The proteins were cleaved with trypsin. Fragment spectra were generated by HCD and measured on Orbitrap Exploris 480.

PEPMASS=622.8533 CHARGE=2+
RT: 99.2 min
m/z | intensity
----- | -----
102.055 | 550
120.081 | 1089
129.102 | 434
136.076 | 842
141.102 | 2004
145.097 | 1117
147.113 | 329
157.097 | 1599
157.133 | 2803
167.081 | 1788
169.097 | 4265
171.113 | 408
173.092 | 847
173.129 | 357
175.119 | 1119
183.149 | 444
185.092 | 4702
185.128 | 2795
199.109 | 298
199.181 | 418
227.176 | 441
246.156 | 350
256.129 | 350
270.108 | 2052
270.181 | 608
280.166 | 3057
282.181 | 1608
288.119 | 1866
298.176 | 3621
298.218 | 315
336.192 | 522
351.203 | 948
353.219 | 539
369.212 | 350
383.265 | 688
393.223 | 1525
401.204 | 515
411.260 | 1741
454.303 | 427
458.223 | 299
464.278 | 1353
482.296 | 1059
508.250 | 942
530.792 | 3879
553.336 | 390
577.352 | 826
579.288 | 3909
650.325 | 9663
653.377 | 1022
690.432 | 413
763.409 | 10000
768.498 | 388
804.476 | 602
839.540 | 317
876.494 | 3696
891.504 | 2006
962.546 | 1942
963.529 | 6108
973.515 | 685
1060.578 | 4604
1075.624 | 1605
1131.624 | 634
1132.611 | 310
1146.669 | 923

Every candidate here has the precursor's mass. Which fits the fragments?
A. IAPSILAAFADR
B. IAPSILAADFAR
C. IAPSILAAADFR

Candidate B: IAPSILAADFAR. Matching b and y ions: 14 for A, 16 for B and 14 for C.

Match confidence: 0.99
Labelled peaks: y7 = 763.41 | y6 = 650.33 | y9 = 963.53 | int. PS = 185.09 | y10 = 1060.58 | int. AP = 169.10 | y5 = 579.29 | y10 2+ = 530.79 | y8 = 876.49 | int. PSI = 298.18 | int. PSI-H2O = 280.17 | a2 = 157.13 | b2 = 185.13 | int. AP-CO = 141.10 | int. PS-H2O = 167.08 | int. PSIL = 411.26 | b3 = 282.18 | int. PS-CO = 157.10 | y3 = 393.22 | y1 = 175.12 | imm. F = 120.08 | b5 = 482.30 | b4-H2O = 351.20 | y4 = 508.25 | y11 = 1131.62 | int. IL = 227.18 | a5 = 454.30 | int. IL-CO = 199.18 | int. PSILAA = 553.34 | int. APS = 256.13 | y2 = 246.16 | b4 = 369.21